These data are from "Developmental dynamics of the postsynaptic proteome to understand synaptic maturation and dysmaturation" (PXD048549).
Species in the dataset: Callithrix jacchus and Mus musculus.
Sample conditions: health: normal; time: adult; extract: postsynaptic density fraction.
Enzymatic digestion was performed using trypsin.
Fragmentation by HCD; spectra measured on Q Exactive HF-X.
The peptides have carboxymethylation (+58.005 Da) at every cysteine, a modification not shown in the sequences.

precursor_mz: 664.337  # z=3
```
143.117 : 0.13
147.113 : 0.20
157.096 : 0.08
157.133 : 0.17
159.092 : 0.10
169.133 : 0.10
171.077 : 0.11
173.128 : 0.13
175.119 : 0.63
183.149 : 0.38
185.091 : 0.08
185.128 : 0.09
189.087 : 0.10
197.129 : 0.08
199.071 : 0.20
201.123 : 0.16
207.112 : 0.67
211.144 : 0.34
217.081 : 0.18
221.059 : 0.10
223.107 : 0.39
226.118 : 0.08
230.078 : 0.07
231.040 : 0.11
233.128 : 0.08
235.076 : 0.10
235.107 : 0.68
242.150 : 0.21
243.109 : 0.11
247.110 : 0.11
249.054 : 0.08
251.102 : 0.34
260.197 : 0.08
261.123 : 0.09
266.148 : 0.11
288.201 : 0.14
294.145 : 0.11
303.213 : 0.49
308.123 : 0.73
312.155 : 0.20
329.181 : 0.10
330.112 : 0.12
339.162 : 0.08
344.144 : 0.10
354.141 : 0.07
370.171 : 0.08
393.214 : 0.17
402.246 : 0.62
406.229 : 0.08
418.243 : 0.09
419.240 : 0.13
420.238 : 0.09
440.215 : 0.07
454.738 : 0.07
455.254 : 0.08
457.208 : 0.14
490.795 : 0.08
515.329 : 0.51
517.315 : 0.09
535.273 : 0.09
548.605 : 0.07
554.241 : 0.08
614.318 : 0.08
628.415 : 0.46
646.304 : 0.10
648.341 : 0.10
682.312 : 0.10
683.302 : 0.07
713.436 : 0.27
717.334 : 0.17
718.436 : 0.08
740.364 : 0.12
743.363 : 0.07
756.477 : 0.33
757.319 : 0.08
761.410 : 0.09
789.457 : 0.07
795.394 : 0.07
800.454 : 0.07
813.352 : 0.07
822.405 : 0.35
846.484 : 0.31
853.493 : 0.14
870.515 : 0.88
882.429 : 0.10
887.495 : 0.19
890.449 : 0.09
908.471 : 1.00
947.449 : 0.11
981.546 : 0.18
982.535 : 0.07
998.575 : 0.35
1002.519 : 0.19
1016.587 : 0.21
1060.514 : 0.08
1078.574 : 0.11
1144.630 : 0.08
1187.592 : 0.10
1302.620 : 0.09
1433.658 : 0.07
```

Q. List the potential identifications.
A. AYIPLMDNADSSPVVDKR (99%)

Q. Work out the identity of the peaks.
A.
ion	m/z
y1	175.119
y2	303.213
y3	418.243
y4	517.315
y6	713.436
y7	800.454
y8	887.495
y9	1002.519
y11	1187.592
y12	1302.620
y13	1433.658
y13++	717.334
y15++	822.405
y15+++	548.605
b2	235.107
a2	207.112
int(PLMD)	457.208